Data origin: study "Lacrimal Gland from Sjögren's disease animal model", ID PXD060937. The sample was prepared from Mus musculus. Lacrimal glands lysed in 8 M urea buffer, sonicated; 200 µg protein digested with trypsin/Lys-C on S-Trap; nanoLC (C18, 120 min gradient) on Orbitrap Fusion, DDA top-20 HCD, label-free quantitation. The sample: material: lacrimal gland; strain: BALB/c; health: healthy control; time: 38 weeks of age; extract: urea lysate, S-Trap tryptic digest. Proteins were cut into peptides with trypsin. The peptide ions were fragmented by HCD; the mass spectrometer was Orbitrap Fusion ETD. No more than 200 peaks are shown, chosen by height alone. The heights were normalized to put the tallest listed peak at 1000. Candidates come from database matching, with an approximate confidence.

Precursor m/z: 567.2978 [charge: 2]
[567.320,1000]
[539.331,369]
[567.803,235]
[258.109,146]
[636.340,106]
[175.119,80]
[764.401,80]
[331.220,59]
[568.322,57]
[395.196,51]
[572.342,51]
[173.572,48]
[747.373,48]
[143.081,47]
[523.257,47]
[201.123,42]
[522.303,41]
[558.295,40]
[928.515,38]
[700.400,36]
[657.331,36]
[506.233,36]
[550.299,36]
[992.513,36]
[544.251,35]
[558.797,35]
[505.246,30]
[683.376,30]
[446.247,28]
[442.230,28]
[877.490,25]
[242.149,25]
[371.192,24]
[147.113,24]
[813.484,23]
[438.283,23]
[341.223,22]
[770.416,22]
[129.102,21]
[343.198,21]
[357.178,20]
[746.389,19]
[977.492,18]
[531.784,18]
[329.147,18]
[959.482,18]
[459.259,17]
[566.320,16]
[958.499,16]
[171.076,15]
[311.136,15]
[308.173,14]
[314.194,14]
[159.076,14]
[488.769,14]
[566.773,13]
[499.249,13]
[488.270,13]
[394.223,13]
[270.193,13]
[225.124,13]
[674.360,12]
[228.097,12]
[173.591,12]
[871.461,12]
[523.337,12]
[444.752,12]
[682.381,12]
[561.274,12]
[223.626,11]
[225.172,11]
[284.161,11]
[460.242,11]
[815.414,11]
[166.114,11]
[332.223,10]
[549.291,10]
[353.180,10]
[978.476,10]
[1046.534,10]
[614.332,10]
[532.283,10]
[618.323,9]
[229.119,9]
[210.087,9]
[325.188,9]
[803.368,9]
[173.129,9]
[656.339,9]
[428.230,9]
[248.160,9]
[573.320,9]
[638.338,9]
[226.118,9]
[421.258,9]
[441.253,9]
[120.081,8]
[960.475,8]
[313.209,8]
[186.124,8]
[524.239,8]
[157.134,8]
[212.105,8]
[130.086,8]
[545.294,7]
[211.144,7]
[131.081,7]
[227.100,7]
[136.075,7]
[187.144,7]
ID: ASSTLLDDRR
Match confidence: very high
Formula: C45H80N16O18 | Monoisotopic mass: 1132.5836 Da | Error: -2.3 ppm | Share of listed intensity explained: 17% | From protein: General vesicular transport factor p115 (Uso1, Q9Z1Z0) | Residues: 31-40 | Protein's organism: Mus musculus | Termini: one end was not made by the enzyme | Residues whose order the peaks leave open: none
Interpreted peaks:
  175.119 y(1) +R
  331.220 y(2) +R
  446.247 y(3) +D
  561.274 y(4) +D
  674.360 y(5) +L
  394.223 y(6)++ +L
  444.752 y(7)++ +T
  488.270 y(8)++ +S
  531.784 y(9)++ +S
  159.076 b(2) +AS
  460.242 b(5) +STL
  573.320 b(6) +L
  803.368 b(8) +DD
  959.482 b(9) +R
  313.209 y(2)-H2O
  314.194 y(2)-NH3
  428.230 y(3)-H2O
  544.251 y(4)-NH3
  656.339 y(5)-H2O
  657.331 y(5)-NH3
  770.416 y(6)-NH3
  871.461 y(7)-NH3
  958.499 y(8)-NH3
  523.257 y(9)-NH3++
  228.097 b(3)-H2O
  329.147 b(4)-H2O
  442.230 b(5)-H2O
  131.081 a(2)
  558.295 precursor-H2O++
  332.223 y(2) isotope
  488.769 y(8)++ isotope
  532.283 y(9)++ isotope
  558.797 precursor-H2O++ isotope